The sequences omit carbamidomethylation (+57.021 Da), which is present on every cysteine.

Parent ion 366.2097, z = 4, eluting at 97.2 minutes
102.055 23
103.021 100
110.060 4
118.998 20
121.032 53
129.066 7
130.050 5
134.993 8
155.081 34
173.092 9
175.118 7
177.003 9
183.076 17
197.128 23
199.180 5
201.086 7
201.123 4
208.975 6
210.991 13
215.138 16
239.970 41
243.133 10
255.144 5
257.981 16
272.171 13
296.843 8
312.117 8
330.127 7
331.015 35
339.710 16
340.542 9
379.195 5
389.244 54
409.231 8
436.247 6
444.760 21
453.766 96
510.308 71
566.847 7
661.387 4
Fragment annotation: 175.118 -> y1+ | 272.171 -> y2+ | 409.231 -> y3+ | 339.710 -> y5++ | 389.244 -> y6++ | 453.766 -> y7++ | 510.308 -> y8++ | 340.542 -> y8+++ | 566.847 -> y9++ | 201.086 -> b2+ | 330.127 -> b3+ | 255.144 -> y2-NH3+ | 661.387 -> y5-NH3+ | 444.760 -> y7-H2O++ | 183.076 -> b2-H2O+ | 312.117 -> b3-H2O+ | 102.055 -> a1+ | 173.092 -> a2+ | 215.138 -> EI-CO internal | 243.133 -> EI internal
Likeliest peptide: EAEILEVLRHPR - 0.99
Elemental formula: C64H108N20O19
Monoisotopic mass: 1460.8100 Da
Matched intensity: 50%
Cleavages seen: 9 of 11
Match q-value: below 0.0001
Protein match: Oxygen-dependent coproporphyrinogen-III oxidase, mitochondrial (CPOX, P36551)
Taxon: Homo sapiens
Measured neutral mass: 1460.810 Da
Residues whose order the peaks leave open: E1-A2, L8-R9

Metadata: Species listed for the study: Homo sapiens and Mus musculus. The proteins underwent trypsin digestion. Mass spectrometer used: Q Exactive.